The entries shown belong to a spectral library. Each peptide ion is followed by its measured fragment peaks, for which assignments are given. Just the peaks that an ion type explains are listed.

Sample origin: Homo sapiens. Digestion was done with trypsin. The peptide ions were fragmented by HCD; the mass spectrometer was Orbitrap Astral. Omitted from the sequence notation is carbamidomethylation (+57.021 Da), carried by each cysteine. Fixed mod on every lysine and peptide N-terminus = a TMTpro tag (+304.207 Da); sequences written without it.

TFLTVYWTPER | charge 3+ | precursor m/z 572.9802
112.087 ... 10 <R-NH3 immonium>
120.080 ... 17 <F immonium>
136.075 ... 93 <Y immonium>
159.091 ... 52 <W immonium>
173.129 ... 8 <int. TV-CO>
175.118 ... 44 <y1>
199.106 ... 11 <int. TP>
201.123 ... 13 <int. TV>
350.147 ... 10 <int. YW>
378.266 ... 9 <a1>
384.188 ... 26 <y3-NH3>
401.213 ... 34 <y3>
406.260 ... 27 <b1>
417.201 ... 8 <y6-H2O^2+>
485.236 ... 10 <y4-NH3>
502.262 ... 75 <y4>
535.323 ... 21 <b2-H2O>
553.331 ... 94 <b2>
638.414 ... 9 <a3>
666.414 ... 59 <b3>
670.333 ... 14 <y5-H2O>
688.339 ... 100 <y5>
749.453 ... 83 <b4-H2O>
767.458 ... 42 <b4>
833.397 ... 13 <y6-H2O>
834.378 ... 12 <y6-NH3>
848.521 ... 11 <b5-H2O>
851.405 ... 95 <y6>
866.521 ... 15 <b5>
1051.525 ... 10 <y8>
Confidence in the match: 0.99

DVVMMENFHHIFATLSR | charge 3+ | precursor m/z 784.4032
110.071 ... 100 <H immonium>
112.087 ... 19 <R-NH3 immonium>
120.080 ... 69 <F immonium>
175.119 ... 37 <y1>
519.312 ... 21 <b2>
618.376 ... 42 <b3>
694.390 ... 89 <y6>
749.422 ... 47 <b4>
807.471 ... 56 <y7>
944.534 ... 46 <y8>
1123.542 ... 25 <b7>
Confidence in the match: 0.99